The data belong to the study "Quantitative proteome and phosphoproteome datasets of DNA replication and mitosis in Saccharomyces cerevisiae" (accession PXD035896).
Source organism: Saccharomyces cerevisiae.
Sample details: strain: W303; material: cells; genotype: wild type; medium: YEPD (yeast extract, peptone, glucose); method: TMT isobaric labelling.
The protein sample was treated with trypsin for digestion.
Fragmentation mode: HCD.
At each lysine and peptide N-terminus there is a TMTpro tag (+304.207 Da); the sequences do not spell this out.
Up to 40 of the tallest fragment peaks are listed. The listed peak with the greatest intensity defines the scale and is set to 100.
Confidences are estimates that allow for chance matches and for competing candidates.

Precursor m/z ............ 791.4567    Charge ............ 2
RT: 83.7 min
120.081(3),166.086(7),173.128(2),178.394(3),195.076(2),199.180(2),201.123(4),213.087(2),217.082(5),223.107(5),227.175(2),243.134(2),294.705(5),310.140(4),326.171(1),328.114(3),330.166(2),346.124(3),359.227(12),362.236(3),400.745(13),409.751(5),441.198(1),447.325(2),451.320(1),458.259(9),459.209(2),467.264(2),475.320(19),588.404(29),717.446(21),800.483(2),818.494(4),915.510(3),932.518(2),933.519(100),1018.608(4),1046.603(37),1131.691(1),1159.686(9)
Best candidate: GILETDLLLSGF, probability 0.99
Modified residues: only the fixed ones; Calculated monoisotopic mass: 1580.8986 Da; Bonds covered: 11 of 11; Protein's organism: Saccharomyces cerevisiae; Neutral mass: 1580.899 Da; Order not shown by the fragments: none
Identified fragments:
ion	m/z
imm. F	120.081
y1	166.086
LS-CO internal	173.128
IL-CO internal	199.180
LS internal	201.123
TD internal	217.082
y2	223.107
IL internal	227.175
LE internal	243.134
y3	310.140
ETD-H2O internal	328.114
TDL internal	330.166
ETD internal	346.124
b1	362.236
a2	447.325
LETD internal	459.209
b2	475.320
b3	588.404
b4	717.446
b5-H2O	800.483
b5	818.494
b6-H2O	915.510
b6	933.519
a7	1018.608
b7	1046.603
a8	1131.691
b8	1159.686